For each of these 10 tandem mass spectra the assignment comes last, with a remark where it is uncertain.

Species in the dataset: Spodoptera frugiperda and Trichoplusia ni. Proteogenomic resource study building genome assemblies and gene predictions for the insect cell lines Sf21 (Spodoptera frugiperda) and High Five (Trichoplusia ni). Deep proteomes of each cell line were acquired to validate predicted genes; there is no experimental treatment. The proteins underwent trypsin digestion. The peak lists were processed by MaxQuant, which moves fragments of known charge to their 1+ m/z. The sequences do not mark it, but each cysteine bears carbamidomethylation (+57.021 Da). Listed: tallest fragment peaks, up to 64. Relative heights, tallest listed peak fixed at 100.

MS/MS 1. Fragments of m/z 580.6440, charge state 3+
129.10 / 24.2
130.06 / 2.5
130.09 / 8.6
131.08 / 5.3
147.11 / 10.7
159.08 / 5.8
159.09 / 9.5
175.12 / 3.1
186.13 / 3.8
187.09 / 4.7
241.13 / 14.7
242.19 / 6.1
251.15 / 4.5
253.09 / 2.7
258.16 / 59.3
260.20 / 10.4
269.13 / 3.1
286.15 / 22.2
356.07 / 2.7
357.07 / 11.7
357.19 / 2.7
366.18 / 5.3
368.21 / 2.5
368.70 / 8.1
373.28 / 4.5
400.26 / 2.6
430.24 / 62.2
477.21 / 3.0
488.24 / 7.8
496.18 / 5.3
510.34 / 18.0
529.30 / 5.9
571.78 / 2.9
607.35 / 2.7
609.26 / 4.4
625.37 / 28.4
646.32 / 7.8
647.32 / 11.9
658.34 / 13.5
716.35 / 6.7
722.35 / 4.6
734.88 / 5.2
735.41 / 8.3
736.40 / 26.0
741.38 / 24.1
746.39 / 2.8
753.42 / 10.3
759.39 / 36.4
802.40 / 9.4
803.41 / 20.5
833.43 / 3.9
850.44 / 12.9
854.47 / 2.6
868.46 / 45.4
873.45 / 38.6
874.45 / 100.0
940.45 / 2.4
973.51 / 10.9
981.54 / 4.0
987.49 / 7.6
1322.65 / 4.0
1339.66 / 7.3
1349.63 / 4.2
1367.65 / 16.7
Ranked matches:
- ASIKEETLDQN[+0.9840]HILK 99%
Precursor mass error: +0.0 ppm
Explained intensity: 45%
Interpreted peaks: 129.10 = y1-H2O | 130.09 = y1-NH3 | 131.08 = a2 | 147.11 = y1 | 159.08 = b2 | 242.19 = y2-H2O | 260.20 = y2 | 366.18 = internal-N[+0.9840]HI | 368.70 = y6-NH3++ | 373.28 = y3 | 400.26 = b4 | 488.24 = internal-KEET | 496.18 = internal-DQN[+0.9840]H | 510.34 = y4 | 529.30 = b5 | 625.37 = y5 | 658.34 = b6 | 734.88 = y12++ | 736.40 = y6-NH3 | 741.38 = b7-H2O | 753.42 = y6 | 759.39 = b7 | 850.44 = y7-H2O | 854.47 = b8-H2O | 868.46 = y7 | 981.54 = y8 | 987.49 = b9 | 1322.65 = y11-H2O | 1349.63 = b12-H2O | 1367.65 = b12

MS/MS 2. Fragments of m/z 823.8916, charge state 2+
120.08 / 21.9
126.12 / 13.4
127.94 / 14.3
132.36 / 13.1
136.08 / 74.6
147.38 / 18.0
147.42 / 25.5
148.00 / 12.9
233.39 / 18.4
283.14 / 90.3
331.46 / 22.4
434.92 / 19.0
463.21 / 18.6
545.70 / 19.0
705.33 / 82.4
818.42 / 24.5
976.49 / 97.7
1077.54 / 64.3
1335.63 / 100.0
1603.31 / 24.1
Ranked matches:
- FYGNSTSAILEGCAR via the M+1 peak 90%
Explained intensity: 74%
Interpreted peaks: 120.08 = immonium F | 136.08 = immonium Y | 283.14 = a2 | 463.21 = y4 | 705.33 = y6 | 818.42 = y7 | 976.49 = y9 | 1077.54 = y10 | 1335.63 = y13

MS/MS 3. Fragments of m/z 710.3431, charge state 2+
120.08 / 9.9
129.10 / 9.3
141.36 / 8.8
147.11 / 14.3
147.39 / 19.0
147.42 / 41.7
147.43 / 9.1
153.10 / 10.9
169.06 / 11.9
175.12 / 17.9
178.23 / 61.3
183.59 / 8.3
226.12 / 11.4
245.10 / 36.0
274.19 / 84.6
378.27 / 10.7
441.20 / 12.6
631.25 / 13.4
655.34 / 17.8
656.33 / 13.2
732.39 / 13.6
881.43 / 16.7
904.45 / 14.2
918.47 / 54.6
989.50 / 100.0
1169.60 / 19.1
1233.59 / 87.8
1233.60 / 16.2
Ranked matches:
- GQPM[+15.9949]AWETIDVR via the M+1 peak 95%
Explained intensity: 59%
Interpreted peaks: 169.06 = b2-NH3 | 175.12 = y1 | 226.12 = internal-QP | 245.10 = internal-PM[+15.9949] | 274.19 = y2 | 732.39 = y6 | 918.47 = y7 | 989.50 = y8 | 1169.60 = y10-CH4SO | 1233.59 = y10

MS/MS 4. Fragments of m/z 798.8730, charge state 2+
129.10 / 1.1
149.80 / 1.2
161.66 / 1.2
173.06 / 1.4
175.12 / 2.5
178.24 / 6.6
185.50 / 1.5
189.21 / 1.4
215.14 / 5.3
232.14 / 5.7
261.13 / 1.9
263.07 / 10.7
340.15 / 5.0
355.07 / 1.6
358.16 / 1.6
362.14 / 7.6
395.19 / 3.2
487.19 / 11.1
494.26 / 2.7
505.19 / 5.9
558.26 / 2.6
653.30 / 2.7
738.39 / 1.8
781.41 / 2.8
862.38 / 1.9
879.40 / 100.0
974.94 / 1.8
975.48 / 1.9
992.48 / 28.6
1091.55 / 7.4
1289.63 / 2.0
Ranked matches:
- EIDM[+15.9949]VLPENSYNR via the M+1 peak 99%
Explained intensity: 81%
Interpreted peaks: 175.12 = y1 | 215.14 = a2 | 263.07 = internal-DM[+15.9949] | 340.15 = b3-H2O | 358.16 = b3 | 362.14 = internal-DM[+15.9949]V | 487.19 = b4-H2O | 505.19 = b4 | 653.30 = y5 | 879.40 = y7 | 992.48 = y8 | 1091.55 = y9

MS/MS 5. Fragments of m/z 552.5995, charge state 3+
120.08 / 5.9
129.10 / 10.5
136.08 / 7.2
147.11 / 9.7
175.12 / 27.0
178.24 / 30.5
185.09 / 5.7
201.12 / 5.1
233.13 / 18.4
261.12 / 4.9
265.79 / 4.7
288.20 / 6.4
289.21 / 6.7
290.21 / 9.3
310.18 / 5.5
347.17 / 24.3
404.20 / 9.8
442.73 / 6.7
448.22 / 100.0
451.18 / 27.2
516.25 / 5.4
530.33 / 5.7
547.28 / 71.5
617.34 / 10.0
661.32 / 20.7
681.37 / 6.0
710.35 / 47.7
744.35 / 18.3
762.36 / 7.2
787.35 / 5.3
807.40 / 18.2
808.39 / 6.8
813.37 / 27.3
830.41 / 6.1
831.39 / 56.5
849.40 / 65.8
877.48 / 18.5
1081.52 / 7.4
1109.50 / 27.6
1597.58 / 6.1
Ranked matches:
- [-18.0106]-EAMHPLTSPYVTGDR 65%
- another sequence or form 35%
Interpreted peaks: 136.08 = immonium Y | 175.12 = y1 | 185.09 = internal-SP | 201.12 = internal-VT | 233.13 = internal-PY-CO | 261.12 = internal-PY | 347.17 = y3 | 404.20 = y7++ | 448.22 = y4 | 451.18 = b4 | 547.28 = y5 | 661.32 = b6 | 710.35 = y6 | 744.35 = b7-H2O | 762.36 = b7 | 807.40 = y7 | 831.39 = b8-H2O | 849.40 = b8 | 1081.52 = a10 | 1109.50 = b10

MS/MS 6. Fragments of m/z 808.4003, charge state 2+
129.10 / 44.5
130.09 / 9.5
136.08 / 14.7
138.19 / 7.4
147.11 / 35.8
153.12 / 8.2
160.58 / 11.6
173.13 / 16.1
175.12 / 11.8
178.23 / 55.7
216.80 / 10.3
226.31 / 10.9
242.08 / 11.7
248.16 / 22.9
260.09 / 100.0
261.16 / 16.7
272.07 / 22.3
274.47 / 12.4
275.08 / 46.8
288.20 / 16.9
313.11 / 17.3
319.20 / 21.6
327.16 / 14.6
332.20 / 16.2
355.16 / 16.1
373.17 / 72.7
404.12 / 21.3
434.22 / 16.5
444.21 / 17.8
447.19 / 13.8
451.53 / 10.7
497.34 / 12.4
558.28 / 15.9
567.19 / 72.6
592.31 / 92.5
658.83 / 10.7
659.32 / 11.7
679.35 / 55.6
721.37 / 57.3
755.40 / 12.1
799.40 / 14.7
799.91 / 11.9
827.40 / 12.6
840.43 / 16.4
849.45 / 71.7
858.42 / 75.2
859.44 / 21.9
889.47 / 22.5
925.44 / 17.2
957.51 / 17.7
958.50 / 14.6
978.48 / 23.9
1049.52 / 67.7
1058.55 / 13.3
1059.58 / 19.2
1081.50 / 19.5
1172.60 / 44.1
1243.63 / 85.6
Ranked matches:
- [+43.0058]-DTLANTVHSTVDATK 80%
- another sequence or form 20%
Interpreted peaks: 129.10 = y1-H2O | 130.09 = y1-NH3 | 147.11 = y1 | 242.08 = b2-H2O | 248.16 = y2 | 260.09 = b2 | 319.20 = y3 | 355.16 = b3-H2O | 373.17 = b3 | 434.22 = y4 | 444.21 = b4 | 721.37 = y7 | 799.40 = p-H2O++ | 840.43 = y8-H2O | 858.42 = y8 | 957.51 = y9 | 1058.55 = y10 | 1172.60 = y11 | 1243.63 = y12

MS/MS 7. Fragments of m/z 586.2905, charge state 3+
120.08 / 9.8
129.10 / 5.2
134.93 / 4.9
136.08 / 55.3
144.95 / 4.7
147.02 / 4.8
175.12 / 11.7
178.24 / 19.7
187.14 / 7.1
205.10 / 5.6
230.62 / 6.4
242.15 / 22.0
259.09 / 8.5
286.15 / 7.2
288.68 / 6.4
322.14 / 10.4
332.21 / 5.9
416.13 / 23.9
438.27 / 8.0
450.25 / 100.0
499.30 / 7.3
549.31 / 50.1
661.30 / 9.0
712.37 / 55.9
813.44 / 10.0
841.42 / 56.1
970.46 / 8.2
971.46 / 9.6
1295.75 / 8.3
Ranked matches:
- LQTLNDTEEYVFQR via the M+1 peak 99%
Explained intensity: 74%
Interpreted peaks: 120.08 = immonium F | 136.08 = immonium Y | 175.12 = y1 | 242.15 = b2 | 259.09 = internal-EE | 286.15 = y2-NH3 | 438.27 = b4-H2O | 450.25 = y3 | 549.31 = y4 | 712.37 = y5 | 841.42 = y6 | 970.46 = y7 | 971.46 = y7 M+1

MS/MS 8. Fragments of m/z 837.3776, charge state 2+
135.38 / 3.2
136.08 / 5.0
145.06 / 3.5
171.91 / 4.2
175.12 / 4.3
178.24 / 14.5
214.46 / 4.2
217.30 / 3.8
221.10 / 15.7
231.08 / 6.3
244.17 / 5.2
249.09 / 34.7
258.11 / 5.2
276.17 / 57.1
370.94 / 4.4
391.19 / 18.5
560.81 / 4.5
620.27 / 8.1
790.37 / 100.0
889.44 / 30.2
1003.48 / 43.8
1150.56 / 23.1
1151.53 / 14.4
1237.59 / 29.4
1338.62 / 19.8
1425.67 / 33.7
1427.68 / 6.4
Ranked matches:
- M[+15.9949]TSTSFNVGLNDN[+0.9840]TR 99%
Precursor mass error: +2.6 ppm
Explained intensity: 84%
Interpreted peaks: 175.12 = y1 | 221.10 = a2 | 231.08 = b2-H2O | 249.09 = b2 | 276.17 = y2 | 391.19 = y3 | 620.27 = y5 | 790.37 = y7 | 889.44 = y8 | 1003.48 = y9 | 1150.56 = y10 | 1237.59 = y11 | 1338.62 = y12 | 1425.67 = y13

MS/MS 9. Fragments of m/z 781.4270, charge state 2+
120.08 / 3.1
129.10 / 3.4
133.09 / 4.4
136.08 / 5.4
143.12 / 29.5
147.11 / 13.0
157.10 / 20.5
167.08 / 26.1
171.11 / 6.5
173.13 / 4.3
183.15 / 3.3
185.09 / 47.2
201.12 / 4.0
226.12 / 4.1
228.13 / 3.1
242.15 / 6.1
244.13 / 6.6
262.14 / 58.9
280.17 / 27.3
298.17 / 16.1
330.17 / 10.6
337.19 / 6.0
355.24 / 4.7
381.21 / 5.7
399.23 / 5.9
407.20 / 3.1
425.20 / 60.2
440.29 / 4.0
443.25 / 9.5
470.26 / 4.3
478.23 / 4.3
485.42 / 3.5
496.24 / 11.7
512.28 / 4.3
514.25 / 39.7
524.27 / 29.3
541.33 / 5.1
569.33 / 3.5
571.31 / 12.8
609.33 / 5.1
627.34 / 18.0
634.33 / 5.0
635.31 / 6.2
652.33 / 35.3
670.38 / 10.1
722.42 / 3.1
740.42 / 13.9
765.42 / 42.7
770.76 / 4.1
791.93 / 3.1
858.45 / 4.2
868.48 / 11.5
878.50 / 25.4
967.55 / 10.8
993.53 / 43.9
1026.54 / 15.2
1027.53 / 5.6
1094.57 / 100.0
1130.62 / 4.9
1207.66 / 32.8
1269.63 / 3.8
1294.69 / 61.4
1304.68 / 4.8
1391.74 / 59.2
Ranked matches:
- GLPSLTDIIQVYN[+0.9840]K 99%
Precursor mass error: -0.3 ppm
Explained intensity: 83%
Interpreted peaks: 129.10 = y1-H2O | 136.08 = immonium Y | 143.12 = a2 | 147.11 = y1 | 157.10 = internal-PS-CO | 167.08 = internal-PS-H2O | 171.11 = b2 | 173.13 = internal-SL-CO | 185.09 = internal-PS | 201.12 = internal-SL | 228.13 = internal-QV | 242.15 = internal-IQ | 244.13 = y2-H2O | 262.14 = y2 | 280.17 = internal-LPS-H2O | 298.17 = internal-LPS | 330.17 = internal-LTD | 337.19 = b4-H2O | 399.23 = internal-PSLT | 425.20 = y3 | 443.25 = internal-LTDI | 470.26 = internal-DIIQ | 514.25 = internal-PSLTD | 524.27 = y4 | 541.33 = a6 | 569.33 = b6 | 627.34 = internal-PSLTDI | 635.31 = y5-NH3 | 652.33 = y5 | 765.42 = y6 | 878.50 = y7 | 993.53 = y8 | 1094.57 = y9 | 1207.66 = y10 | 1294.69 = y11 | 1391.74 = y12

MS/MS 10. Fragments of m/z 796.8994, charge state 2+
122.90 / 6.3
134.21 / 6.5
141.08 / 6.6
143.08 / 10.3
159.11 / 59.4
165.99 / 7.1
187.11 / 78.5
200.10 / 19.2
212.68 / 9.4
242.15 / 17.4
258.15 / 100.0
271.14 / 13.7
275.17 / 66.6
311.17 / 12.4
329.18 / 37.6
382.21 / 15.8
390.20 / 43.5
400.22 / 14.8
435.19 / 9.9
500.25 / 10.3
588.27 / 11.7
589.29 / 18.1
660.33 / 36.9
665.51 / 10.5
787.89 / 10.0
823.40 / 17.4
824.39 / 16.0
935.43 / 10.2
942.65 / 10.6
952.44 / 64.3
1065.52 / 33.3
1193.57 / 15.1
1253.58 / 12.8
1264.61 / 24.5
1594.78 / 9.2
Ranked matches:
- SVAAAQIEYAAQN[+0.9840]QK 98%
Precursor mass error: +0.0 ppm
Explained intensity: 86%
Interpreted peaks: 143.08 = internal-AA | 159.11 = a2 | 187.11 = b2 | 200.10 = internal-AQ | 242.15 = internal-QI | 258.15 = b3 | 271.14 = internal-AAQ | 275.17 = y2 | 311.17 = b4-H2O | 329.18 = b4 | 382.21 = b5-H2O | 390.20 = y3 | 400.22 = b5 | 435.19 = internal-EYAA | 589.29 = y5 | 660.33 = y6 | 787.89 = p-H2O++ | 823.40 = y7 | 935.43 = y8-NH3 | 952.44 = y8 | 1065.52 = y9 | 1193.57 = y10 | 1264.61 = y11